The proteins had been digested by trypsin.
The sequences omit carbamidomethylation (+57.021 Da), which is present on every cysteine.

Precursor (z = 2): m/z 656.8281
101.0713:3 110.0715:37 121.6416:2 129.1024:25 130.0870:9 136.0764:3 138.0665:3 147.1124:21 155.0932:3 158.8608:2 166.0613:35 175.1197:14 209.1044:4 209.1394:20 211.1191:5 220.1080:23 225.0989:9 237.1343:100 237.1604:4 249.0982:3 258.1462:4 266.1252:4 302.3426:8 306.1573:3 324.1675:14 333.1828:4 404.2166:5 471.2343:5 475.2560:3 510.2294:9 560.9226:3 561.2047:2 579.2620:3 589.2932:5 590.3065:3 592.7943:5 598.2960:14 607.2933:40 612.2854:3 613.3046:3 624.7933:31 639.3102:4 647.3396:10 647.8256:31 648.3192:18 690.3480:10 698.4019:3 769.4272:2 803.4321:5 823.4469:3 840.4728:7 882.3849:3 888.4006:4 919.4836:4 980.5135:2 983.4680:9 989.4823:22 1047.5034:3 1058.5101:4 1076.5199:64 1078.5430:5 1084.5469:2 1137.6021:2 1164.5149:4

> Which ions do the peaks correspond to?
y1 +K = 147.1124, y3 +GE = 333.1828, y4 +A = 404.2166, y5 +A = 475.2560, y6 +N = 589.2932, y7 +T = 690.3480, y8 +I = 803.4321, y10 +GE = 989.4823, y11 +S = 1076.5199, y12++ +H = 607.2933, b2 +VH = 237.1343, b3 +S = 324.1675, b5 +GE = 510.2294, y1-H2O = 129.1024, y1-NH3 = 130.0870, y2-H2O = 258.1462, y11-H2O = 1058.5101, y12-H2O++ = 598.2960, b3-H2O = 306.1573, a2 = 209.1394, precursor-H2O++ = 647.8256, precursor-NH3++ = 648.3192, int(HS) = 225.0989, imm(H) = 110.0715

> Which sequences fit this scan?
VHSGEITNAAGEK
Certainty: confident, 99%

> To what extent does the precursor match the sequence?
The calculated m/z comes out at 656.8282, for an error of -0.2 ppm.

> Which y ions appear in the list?
y1, y3, y4, y5, y6, y7, y8, y10, y11 and y12.

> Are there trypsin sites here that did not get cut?
Missed cleavages: none.